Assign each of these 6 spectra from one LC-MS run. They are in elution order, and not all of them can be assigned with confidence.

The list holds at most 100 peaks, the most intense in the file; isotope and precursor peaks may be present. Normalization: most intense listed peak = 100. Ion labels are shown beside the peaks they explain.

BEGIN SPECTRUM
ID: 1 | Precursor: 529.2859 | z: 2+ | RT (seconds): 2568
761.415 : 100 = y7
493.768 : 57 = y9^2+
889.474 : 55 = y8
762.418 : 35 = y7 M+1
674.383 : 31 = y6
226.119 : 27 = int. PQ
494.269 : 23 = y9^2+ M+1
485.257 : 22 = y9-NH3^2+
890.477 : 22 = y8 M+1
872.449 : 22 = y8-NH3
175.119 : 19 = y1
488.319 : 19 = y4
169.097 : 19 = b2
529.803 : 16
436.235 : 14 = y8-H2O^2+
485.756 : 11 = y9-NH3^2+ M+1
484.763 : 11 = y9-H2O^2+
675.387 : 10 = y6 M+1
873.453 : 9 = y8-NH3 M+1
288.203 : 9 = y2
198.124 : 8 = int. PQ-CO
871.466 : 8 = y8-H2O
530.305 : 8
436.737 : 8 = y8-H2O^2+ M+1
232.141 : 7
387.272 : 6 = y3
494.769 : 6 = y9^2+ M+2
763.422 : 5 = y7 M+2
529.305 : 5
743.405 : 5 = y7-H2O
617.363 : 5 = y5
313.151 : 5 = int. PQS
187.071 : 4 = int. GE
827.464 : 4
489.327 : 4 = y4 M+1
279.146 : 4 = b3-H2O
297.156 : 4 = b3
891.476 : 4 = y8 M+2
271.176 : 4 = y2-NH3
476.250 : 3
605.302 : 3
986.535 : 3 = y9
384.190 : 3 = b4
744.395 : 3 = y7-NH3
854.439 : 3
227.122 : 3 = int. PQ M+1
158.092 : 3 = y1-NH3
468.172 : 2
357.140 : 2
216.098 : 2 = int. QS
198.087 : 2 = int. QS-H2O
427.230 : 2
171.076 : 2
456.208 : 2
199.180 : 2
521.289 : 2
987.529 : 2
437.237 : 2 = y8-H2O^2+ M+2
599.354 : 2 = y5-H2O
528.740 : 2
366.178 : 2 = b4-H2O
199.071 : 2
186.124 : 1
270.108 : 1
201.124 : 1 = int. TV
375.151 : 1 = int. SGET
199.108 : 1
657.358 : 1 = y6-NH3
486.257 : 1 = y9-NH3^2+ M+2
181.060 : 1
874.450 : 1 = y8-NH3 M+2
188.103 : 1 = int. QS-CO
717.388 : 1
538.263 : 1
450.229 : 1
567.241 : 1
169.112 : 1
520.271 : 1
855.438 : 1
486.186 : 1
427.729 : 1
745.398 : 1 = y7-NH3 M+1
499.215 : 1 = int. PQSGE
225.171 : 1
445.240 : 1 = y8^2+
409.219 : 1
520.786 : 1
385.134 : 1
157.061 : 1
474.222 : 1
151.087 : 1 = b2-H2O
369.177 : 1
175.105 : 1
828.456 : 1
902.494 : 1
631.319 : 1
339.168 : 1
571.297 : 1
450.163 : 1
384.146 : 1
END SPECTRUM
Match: APQSGETVIR
Posterior probability: 0.99

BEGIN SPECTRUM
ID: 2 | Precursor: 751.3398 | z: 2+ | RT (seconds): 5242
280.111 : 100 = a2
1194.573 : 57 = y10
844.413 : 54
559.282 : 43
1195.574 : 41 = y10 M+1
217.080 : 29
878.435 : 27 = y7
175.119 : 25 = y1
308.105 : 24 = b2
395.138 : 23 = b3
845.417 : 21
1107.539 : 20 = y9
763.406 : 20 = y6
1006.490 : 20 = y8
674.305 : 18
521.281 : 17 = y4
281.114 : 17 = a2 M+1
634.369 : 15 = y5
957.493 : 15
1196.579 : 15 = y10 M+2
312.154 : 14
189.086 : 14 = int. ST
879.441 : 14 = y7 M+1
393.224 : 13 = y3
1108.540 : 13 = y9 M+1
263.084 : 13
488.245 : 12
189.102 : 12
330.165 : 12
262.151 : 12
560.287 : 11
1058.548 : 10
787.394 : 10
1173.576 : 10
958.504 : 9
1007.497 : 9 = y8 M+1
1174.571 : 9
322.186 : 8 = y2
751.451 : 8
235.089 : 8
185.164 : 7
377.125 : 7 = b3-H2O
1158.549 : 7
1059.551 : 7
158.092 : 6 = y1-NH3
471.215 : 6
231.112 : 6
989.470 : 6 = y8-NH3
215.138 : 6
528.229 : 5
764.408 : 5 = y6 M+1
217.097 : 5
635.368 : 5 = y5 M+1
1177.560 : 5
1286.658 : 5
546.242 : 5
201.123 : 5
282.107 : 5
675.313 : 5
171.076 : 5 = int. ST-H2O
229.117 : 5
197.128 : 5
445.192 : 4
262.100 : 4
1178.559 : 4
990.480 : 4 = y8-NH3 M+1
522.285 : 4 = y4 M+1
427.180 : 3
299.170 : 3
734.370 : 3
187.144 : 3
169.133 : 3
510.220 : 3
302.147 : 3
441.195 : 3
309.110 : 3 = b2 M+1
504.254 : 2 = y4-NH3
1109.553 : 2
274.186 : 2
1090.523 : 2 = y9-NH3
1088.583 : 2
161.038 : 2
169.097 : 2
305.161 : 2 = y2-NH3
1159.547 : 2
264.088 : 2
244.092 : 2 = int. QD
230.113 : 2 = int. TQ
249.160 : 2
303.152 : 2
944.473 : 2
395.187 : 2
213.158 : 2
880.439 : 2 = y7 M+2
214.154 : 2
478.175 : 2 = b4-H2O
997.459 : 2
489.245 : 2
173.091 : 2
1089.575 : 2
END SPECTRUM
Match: C(+57.02)FSTQDEIQAFR
Posterior probability: 0.99
Probably mixed in: SELDTLGLDAPESR (2+), giving 217.080 [b2]; 262.151 [y2]; 330.165 [b3]; 445.192 [b4]; 488.245 [y4]; 546.242 [b5]; 559.282 [y5]; 674.305 [y6]; 787.394 [y7]; 844.413 [y8]; 957.493 [y9]; 1058.548 [y10]; 1173.576 [y11]; 1286.658 [y12]

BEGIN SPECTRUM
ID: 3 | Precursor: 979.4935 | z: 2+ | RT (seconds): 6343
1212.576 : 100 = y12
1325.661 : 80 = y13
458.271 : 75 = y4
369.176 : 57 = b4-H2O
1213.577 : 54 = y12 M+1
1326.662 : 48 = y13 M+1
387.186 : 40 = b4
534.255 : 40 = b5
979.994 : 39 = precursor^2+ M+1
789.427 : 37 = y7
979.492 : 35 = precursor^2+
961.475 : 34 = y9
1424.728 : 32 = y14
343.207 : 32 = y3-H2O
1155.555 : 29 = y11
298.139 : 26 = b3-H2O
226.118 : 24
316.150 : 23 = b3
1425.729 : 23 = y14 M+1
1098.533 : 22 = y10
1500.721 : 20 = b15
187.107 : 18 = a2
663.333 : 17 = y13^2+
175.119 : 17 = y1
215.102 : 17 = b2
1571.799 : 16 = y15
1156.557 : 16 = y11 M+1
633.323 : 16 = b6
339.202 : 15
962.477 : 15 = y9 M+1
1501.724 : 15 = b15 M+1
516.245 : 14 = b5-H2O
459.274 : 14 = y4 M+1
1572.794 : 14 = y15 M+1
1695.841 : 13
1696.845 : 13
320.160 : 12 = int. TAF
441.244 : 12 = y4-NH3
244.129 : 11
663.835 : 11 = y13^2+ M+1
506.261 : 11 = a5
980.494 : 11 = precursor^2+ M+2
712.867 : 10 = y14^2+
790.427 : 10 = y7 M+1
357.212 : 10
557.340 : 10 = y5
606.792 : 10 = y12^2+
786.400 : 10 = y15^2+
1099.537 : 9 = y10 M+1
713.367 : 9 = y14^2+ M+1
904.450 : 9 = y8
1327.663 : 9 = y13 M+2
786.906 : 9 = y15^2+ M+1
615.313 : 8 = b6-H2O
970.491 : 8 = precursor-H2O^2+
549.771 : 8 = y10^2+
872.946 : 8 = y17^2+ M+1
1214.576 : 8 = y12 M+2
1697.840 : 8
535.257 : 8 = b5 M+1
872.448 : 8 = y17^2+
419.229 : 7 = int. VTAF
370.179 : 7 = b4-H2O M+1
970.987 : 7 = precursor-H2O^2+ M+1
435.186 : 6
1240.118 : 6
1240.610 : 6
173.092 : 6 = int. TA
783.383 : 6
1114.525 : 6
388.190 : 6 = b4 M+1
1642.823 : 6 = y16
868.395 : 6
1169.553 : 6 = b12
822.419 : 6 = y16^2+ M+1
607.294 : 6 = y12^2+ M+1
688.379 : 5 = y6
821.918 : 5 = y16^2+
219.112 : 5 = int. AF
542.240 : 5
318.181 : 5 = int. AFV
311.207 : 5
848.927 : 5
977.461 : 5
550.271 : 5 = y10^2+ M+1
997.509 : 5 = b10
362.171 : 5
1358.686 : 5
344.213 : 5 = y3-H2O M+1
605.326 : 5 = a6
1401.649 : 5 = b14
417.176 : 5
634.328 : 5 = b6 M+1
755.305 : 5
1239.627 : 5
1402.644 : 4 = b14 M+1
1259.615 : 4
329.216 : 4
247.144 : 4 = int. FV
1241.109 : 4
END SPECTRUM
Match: DVTAFVLGGHGDTMVPSVR
Posterior probability: 0.99
Probably mixed in: AATLVPQMGQIQPVSGGAIHYVEAGDPAR (3+), giving 244.129 [b3]; 357.212 [b4]; 977.461 [y9]; 1114.525 [y10]; 1695.841 [y17]

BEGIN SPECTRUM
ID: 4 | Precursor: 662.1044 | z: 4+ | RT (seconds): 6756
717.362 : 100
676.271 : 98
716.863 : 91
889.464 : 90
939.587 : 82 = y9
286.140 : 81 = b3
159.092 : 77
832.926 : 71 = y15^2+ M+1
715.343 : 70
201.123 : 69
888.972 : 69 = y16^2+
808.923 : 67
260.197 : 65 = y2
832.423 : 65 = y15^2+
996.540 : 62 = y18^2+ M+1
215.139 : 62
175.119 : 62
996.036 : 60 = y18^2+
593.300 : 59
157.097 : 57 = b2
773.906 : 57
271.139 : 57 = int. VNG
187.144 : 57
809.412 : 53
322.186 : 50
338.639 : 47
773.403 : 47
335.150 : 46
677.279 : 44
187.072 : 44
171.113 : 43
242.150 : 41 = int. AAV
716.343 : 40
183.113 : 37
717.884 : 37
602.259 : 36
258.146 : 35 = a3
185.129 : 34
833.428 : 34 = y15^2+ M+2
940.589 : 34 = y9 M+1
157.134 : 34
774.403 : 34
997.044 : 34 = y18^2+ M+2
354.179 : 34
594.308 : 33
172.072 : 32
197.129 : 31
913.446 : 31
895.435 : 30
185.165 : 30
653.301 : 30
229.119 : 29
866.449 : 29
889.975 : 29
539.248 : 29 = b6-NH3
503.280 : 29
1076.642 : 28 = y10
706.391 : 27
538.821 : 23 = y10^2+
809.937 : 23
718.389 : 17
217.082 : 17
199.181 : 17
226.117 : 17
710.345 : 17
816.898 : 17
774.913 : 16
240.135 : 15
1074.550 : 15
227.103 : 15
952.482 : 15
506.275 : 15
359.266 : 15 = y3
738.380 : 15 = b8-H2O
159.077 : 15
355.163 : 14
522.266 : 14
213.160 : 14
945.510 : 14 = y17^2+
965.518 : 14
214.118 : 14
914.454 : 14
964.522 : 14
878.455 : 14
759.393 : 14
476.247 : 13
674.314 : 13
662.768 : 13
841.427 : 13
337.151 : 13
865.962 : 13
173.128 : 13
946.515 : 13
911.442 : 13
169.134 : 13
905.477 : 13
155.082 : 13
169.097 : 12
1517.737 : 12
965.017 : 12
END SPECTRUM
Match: VGEVNGVTIIDDYGHHPVEIAAVLK
Posterior probability: 0.90

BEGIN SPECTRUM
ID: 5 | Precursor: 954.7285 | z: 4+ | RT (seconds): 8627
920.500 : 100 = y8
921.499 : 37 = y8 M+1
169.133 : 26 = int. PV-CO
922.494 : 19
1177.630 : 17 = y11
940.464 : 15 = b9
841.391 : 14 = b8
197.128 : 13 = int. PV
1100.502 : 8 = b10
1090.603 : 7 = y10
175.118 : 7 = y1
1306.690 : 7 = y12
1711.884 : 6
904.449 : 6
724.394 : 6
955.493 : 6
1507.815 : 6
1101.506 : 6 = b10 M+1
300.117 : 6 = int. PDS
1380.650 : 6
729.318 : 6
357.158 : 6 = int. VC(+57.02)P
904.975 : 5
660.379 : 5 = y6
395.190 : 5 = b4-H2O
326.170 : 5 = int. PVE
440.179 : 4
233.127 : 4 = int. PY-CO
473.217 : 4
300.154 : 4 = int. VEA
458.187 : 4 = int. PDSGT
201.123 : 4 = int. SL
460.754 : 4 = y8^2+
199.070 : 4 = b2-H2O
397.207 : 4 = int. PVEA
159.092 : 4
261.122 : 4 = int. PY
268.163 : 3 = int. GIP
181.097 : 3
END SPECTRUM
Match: ESPVEADLVC(+57.02)PVPDSGTPAAIGFSLESGIPYAMGIIR
Posterior probability: 0.90

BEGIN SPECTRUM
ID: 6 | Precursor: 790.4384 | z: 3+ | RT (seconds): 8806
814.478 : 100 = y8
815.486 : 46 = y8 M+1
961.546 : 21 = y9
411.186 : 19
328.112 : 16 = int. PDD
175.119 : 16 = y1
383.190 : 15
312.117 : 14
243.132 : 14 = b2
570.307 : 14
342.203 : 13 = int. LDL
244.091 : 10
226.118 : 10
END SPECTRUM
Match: LELDLVPDDVVSLFPLASVTAR
Posterior probability: 0.60

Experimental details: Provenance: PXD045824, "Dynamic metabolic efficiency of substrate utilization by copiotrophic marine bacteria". The study covers Alteromonas macleodii and Ruegeria pomeroyi DSS-3. Experimental condition: strain: DSS-3; material: cells; medium: acetate. Protease: trypsin. Spectrometer: Orbitrap Fusion.